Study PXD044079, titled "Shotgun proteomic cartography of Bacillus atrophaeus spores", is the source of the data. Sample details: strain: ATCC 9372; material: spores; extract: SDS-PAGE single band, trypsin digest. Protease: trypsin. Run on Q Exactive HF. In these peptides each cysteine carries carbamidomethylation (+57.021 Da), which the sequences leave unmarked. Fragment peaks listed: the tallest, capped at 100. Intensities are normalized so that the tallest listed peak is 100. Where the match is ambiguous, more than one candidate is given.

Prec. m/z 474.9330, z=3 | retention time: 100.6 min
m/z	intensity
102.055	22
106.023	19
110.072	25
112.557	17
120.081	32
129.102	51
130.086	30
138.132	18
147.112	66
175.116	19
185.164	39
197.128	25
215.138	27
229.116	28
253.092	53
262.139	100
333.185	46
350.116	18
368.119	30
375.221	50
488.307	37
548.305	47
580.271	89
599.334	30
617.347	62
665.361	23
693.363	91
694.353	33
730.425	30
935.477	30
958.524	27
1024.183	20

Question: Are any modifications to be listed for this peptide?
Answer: The answer is no.

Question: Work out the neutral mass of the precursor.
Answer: Mass (neutral) 1421.777 Da, computed as (m/z − 1.00728) × 3.

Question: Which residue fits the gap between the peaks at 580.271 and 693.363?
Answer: It works out to 113.092, which fits leucine or isoleucine (L/I) (residue mass 113.084).

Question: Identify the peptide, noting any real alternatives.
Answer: LVDHDIIEILDK (prob. 0.99)

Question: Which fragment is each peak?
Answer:
y1 +K 147.112
y2 +D 262.139
y3 +L 375.221
y4 +I 488.307
y5 +E 617.347
y6 +I 730.425
y9++ +HDI 548.305
b5 580.271
b6 +I 693.363
b8 +IE 935.477
y1-H2O 129.102
y1-NH3 130.086
y5-H2O 599.334
a2 185.164
a6 665.361
int(DI) 229.116
int(DH) 253.092
int(DHD) 368.119
imm E 102.055
imm H 110.072

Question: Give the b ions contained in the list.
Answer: b5, b6 and b8.

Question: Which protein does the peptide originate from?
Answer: ATP-dependent 6-phosphofructokinase (pfkA, A0ABM5LZW5), residues 291 to 302.

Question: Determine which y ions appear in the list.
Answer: y1, y2, y3, y4, y5, y6 and y9.